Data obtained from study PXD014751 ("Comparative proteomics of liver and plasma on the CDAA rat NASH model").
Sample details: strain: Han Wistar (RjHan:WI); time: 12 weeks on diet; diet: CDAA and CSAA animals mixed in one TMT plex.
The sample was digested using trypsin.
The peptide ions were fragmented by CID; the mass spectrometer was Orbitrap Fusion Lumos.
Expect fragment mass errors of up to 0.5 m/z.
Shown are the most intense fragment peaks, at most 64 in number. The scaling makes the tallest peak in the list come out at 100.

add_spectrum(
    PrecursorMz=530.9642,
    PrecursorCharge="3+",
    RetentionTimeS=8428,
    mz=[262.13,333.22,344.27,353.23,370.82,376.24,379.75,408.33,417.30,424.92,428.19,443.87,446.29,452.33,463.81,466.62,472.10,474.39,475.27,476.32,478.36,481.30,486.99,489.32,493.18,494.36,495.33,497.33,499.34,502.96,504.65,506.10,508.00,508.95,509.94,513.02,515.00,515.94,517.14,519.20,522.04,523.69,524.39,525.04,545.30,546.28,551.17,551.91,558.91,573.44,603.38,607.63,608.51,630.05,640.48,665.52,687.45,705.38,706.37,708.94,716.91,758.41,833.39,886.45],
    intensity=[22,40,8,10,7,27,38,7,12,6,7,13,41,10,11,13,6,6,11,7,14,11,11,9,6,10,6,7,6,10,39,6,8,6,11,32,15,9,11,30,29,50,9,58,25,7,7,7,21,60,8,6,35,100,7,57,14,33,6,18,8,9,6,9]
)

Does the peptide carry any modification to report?
Yes, the following: a TMT 6/10/11-plex tag on the N-terminus and carbamidomethylation on C8.

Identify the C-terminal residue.
R (arginine).

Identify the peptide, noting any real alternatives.
(tmt)-LSSLGAQC(cam)VIASR
Probability: 0.99
Also possible: none

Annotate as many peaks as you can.
ion	m/z
y2	262.13
y3	333.22
y6++	353.23
b6-H2O++	370.82
b6++	379.75
y7-H2O++	408.33
y7++	417.30
y4-H2O	428.19
b7++ or y8-H2O++	443.87
y4	446.29
y9++	481.30
a3	489.32
b3-H2O	499.34
b8-H2O++	515.00
b8++	523.69
parent-H2O+++	525.04
y5	545.30
y5 isotope	546.28
b9++	573.44
b10++	630.05
b11++	665.52
b5	687.45
y6	705.38
y6 isotope	706.37
b12++	708.94
b6	758.41
y7	833.39
b7 or y8-H2O	886.45